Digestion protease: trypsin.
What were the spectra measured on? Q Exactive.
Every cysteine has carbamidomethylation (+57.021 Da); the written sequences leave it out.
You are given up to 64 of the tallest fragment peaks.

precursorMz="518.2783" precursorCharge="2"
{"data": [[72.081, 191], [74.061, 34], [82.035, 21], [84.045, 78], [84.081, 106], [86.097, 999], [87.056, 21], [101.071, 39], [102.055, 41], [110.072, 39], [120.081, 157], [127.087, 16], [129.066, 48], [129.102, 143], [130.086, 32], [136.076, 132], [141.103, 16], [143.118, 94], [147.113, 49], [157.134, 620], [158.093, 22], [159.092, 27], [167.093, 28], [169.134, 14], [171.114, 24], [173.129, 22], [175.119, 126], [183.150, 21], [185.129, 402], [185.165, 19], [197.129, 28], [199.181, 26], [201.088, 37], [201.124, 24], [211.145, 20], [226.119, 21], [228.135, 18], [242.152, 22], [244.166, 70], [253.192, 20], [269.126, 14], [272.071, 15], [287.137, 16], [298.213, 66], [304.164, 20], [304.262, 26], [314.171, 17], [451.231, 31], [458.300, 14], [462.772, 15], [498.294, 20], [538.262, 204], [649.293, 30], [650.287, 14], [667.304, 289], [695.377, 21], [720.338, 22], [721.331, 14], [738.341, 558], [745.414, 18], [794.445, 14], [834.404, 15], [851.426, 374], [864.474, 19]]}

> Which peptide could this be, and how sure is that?
AIIAESFER
Reliability: almost certain, 99%
Other candidates: none

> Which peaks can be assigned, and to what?
Imm-L/I 86.10
a2 157.13
y6 738.34
b2 185.13
y7 851.43
y5 667.30
y4 538.26
Imm-F 120.08
y1 175.12
Imm-E-H2O 84.05
b3 298.21
Imm-E 102.06
internal-AE 201.09
y3 451.23
y5-H2O 649.29
y6-H2O 720.34
y1-NH3 158.09
y2 304.16
b5 498.29
internal-IAE 314.17
y2-NH3 287.14
y7-NH3 834.40

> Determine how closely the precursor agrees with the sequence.
With a calculated m/z of 518.2771, the error comes to +2.3 ppm.